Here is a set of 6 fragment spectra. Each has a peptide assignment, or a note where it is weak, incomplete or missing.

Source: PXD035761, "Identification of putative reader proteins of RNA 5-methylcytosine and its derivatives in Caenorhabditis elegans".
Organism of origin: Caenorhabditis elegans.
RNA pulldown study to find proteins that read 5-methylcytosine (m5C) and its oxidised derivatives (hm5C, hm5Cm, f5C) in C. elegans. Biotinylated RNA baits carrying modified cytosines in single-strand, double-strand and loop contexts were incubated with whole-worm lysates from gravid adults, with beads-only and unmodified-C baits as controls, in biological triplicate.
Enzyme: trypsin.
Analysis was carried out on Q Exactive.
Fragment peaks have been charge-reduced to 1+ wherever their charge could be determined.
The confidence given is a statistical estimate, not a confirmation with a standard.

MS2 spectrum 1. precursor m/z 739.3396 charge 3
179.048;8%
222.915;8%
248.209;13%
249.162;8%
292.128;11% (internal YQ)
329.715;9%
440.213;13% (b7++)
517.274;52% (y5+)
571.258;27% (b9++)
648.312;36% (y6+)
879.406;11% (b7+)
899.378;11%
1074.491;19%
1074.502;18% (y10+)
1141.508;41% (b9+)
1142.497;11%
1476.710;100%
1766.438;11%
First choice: IEHAHYQFDPSNQMTGSPR at M+1
Match probability: 60%
Measured neutral mass: 2214.997 Da (M+1 peak)

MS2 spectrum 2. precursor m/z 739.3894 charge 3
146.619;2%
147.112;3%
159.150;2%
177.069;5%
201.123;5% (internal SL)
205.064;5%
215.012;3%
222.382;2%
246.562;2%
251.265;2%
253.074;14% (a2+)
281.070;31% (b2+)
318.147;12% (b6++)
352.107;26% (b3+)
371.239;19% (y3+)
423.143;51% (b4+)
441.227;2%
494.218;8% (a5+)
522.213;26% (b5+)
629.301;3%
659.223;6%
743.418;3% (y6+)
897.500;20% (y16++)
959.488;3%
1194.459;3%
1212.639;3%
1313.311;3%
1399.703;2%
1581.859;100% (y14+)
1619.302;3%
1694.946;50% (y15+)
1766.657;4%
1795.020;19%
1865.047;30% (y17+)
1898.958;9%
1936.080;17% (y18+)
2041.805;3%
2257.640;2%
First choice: C[Pyro-carbamidomethyl]HAAVIPALLESLDRTDVPR
Match probability: 40%
Measured neutral mass: 2215.146 Da

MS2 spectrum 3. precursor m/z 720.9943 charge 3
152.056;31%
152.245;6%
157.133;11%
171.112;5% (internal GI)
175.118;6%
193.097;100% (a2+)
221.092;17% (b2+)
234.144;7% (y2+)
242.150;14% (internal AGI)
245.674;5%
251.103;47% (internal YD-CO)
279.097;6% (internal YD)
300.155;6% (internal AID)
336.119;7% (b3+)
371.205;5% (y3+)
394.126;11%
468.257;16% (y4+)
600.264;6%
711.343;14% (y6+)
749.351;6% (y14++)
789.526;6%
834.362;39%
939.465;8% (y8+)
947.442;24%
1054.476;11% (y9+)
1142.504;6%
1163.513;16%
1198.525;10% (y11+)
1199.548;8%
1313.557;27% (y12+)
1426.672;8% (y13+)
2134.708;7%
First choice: GYDSAGIAIDGSN[Deamidated]DIENPHSK
Match probability: 98%
Matched intensity: 63%; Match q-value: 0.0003; Measured neutral mass: 2159.961 Da; Order not shown by the fragments: G1-Y2, S4-I7, G11-S12, D14-I15, E16-N17, S20-K21

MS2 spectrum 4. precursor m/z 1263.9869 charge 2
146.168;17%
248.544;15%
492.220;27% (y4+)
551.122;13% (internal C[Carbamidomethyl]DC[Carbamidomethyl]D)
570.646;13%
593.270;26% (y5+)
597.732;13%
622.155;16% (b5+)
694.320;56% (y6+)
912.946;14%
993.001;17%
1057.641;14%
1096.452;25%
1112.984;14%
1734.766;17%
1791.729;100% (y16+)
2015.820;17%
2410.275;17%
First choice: AC[Carbamidomethyl]DC[Carbamidomethyl]DIGGSYDN[Deamidated]TC[Carbamidomethyl]EITTGQC[Carbamidomethyl]K at M+1
Match probability: 35%
Could also be: AC[Carbamidomethyl]DC[Carbamidomethyl]DIGGSYDNTC[Carbamidomethyl]EITTGQC[Carbamidomethyl]K at M+2, probability 25%
Measured neutral mass: 2525.959 Da (M+1 peak)

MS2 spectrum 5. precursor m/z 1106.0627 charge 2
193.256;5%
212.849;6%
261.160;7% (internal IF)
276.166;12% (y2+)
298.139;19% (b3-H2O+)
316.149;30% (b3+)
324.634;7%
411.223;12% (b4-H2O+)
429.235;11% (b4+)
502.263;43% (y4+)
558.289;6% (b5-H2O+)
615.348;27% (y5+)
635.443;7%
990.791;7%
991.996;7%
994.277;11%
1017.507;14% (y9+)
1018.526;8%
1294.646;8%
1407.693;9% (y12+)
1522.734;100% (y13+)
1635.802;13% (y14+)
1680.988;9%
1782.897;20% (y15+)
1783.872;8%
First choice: ESVIFLN[Deamidated]NLYSSLDLPETR
Match probability: 80%
Could also be: ESVIFLNN[Deamidated]LYSSLDLPETR, probability 10%
Measured neutral mass: 2210.111 Da

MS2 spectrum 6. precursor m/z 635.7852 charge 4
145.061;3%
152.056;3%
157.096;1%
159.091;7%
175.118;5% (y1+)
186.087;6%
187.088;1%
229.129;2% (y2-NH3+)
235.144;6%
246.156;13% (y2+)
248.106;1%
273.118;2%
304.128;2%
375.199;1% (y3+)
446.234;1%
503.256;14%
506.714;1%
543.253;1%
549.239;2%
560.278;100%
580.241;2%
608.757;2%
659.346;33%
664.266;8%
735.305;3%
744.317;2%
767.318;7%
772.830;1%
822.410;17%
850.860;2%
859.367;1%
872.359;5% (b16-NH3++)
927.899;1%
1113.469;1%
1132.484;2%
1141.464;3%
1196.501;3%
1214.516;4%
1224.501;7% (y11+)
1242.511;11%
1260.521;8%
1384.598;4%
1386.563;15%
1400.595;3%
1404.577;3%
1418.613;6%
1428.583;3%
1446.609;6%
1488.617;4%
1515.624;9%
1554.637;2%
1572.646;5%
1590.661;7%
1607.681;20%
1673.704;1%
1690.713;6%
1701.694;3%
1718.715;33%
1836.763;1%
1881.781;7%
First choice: PAEKAMETVQTEESDNDTTSEAR at M+1
Match probability: 25%
Could also be: LTQEAFDIMGFEDNETMDLYR at M+2, probability 20%
Measured neutral mass: 2539.112 Da (M+1 peak)